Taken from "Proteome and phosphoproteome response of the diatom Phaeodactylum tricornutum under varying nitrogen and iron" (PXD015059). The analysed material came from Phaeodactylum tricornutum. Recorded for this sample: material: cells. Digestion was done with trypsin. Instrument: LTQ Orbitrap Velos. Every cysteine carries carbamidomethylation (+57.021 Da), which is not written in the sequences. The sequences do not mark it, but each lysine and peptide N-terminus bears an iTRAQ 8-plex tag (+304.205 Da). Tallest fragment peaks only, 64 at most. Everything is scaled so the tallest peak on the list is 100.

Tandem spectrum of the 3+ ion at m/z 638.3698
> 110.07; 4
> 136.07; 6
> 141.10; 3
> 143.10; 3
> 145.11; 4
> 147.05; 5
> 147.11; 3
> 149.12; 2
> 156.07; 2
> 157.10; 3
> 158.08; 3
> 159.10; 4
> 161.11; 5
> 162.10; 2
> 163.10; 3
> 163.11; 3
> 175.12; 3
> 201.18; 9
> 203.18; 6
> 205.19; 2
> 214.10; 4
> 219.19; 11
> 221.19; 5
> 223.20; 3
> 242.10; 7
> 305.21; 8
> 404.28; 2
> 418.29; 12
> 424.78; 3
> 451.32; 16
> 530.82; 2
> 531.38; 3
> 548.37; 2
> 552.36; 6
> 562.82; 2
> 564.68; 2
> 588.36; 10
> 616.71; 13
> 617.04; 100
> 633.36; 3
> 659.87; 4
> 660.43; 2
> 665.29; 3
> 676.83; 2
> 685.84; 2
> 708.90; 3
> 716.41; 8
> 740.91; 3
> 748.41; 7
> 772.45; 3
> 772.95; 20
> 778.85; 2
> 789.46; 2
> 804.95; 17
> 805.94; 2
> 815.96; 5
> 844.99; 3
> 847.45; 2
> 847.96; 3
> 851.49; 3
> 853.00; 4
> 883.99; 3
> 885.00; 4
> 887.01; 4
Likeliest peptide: LLEEM[Oxidation]EQLRK (prob. 0.90)
PTMs: oxidation on M5; Elemental formula: C69[13C]14H145N21[15N]2O25S; Theoretical neutral mass: 1912.0913 Da; Error: -2.0 ppm; Matched intensity: 41%; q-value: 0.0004; Protein: Uncharacterized protein (PTTT1_LOCUS22996, A0A8J9X3Y8); Organism: Phaeodactylum tricornutum; Precursor neutral mass: 1912.088 Da; Stretches of unproven order: M5-E6, Q7-R9
Peak labels: precursor-CH4SO+++ (617.04), y1 (451.32), b1 (418.29), tag ion (305.21), y9-CH4SO++ (716.41), y9++ (748.41), b2 (531.38), y4++ (424.78), b4 (789.46), y6-CH4SO++ (530.82), y6++ (562.82)